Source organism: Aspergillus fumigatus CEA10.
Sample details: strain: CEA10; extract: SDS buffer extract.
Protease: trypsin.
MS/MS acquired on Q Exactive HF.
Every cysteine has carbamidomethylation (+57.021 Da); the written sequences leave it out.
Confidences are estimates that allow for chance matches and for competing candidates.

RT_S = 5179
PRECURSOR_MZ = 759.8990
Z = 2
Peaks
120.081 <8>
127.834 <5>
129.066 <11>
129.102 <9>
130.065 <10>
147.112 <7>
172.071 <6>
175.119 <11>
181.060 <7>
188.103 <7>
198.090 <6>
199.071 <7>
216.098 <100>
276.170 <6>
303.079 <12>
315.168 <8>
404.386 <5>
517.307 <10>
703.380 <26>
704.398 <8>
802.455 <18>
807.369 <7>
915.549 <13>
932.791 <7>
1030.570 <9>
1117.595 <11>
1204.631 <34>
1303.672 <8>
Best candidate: TNVSSDLVWQITR (confidence 99%)
Chemical formula: C66H107N19O22; Calculated mass: 1517.7838 Da; Error: -0.2 ppm; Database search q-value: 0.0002; Precursor neutral mass: 1517.783 Da; Order taken from the database: T1-N2, Q10-I11
Assignments:
175.12  y1
188.10  a2
198.09  b2-18
199.07  b2-17
216.10  b2
276.17  y2
315.17  b3
517.31  y4
703.38  y5
802.46  y6
915.55  y7
1030.57  y8
1117.60  y9
1204.63  y10